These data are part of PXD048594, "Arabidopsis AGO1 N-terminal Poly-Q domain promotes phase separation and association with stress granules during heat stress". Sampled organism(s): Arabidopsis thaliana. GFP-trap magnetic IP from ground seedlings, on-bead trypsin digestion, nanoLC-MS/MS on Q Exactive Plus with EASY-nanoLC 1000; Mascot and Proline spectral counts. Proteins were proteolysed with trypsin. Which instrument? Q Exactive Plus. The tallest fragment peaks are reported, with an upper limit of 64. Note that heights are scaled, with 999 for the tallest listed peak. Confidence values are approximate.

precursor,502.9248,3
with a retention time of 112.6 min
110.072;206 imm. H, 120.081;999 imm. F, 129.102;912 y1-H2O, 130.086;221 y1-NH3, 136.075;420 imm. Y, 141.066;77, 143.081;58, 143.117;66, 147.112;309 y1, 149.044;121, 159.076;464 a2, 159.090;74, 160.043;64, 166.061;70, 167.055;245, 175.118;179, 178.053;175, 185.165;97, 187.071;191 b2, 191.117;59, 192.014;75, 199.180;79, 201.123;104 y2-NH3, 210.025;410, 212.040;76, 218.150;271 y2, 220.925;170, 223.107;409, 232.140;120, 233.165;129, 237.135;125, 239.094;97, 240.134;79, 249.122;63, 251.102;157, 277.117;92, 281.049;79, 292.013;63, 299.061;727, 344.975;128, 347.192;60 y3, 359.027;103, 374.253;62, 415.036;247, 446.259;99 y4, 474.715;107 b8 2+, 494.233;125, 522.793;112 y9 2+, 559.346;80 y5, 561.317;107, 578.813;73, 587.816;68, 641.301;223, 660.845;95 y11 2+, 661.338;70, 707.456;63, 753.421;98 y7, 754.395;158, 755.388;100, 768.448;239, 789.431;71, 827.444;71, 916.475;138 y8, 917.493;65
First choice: DAFEKYGHLVEAK (0.99)
PTMs: none
Molecular formula: C69H103N17O21
Theoretical neutral mass: 1505.7514 Da
Mass error: +0.7 ppm
Share of listed intensity explained: 44%
Bond coverage: 9 of 12
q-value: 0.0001